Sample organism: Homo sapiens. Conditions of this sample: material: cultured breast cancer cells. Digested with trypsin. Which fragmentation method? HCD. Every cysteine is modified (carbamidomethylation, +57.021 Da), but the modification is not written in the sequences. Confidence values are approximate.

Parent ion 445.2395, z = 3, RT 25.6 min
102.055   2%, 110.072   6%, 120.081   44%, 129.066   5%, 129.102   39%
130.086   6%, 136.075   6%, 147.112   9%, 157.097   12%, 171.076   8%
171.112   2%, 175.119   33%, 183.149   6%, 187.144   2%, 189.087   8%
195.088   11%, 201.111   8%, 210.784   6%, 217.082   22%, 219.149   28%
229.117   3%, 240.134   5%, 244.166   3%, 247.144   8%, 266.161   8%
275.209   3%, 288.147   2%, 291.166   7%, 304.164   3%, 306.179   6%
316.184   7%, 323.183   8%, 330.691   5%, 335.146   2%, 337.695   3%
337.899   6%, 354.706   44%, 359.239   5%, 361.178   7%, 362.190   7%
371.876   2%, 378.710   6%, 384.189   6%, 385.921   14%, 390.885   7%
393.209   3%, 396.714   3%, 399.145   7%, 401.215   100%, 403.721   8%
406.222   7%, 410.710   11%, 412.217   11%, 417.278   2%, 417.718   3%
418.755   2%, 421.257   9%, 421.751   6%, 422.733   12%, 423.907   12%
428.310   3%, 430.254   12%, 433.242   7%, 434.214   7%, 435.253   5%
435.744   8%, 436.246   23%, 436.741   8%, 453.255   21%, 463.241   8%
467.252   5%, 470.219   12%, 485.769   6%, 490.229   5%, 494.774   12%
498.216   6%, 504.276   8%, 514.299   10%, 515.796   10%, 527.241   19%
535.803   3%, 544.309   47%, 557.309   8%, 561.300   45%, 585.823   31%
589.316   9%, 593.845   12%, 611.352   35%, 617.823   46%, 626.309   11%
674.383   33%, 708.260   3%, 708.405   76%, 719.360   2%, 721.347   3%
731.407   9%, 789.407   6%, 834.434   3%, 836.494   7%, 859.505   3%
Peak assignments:
m/z 102.055: imm E
m/z 110.072: imm H
m/z 129.102: a(2)
m/z 157.097: b(2)
m/z 175.119: y(1)
m/z 195.088: int GH
m/z 201.111: y(3) 2+
m/z 240.134: b(3)-CH4SO
m/z 266.161: int HK
m/z 304.164: y(2)
m/z 306.179: y(5) 2+
m/z 323.183: int GHK
m/z 354.706: y(6) 2+
m/z 362.190: b(7) 2+
m/z 384.189: y(3)-NH3
m/z 393.209: y(10) 3+
m/z 399.145: int GM(ox)GH
m/z 401.215: y(3)
m/z 410.710: b(8) 2+
m/z 412.217: y(11) 3+
m/z 418.755: y(7) 2+
m/z 423.907: prec-CH4SO 3+
m/z 434.214: b(5)-CH4SO
m/z 467.252: b(9) 2+
m/z 470.219: a(5)
m/z 498.216: b(5)
m/z 514.299: y(4)
m/z 515.796: y(9) 2+
m/z 557.309: y(10)-CH4SO 2+
m/z 585.823: y(11)-CH4SO 2+
m/z 589.316: y(10) 2+
m/z 611.352: y(5)
m/z 617.823: y(11) 2+
m/z 626.309: b(6)
m/z 708.405: y(6)
m/z 836.494: y(7)
Likeliest peptide: VGM(ox)GHKPPIPER (almost certain, 99%)
Theoretical neutral mass: 1332.6972 Da | Error: -0.4 ppm | Share of listed intensity explained: 50% | Taxon: Homo sapiens | Stretches of unproven order: G4-H5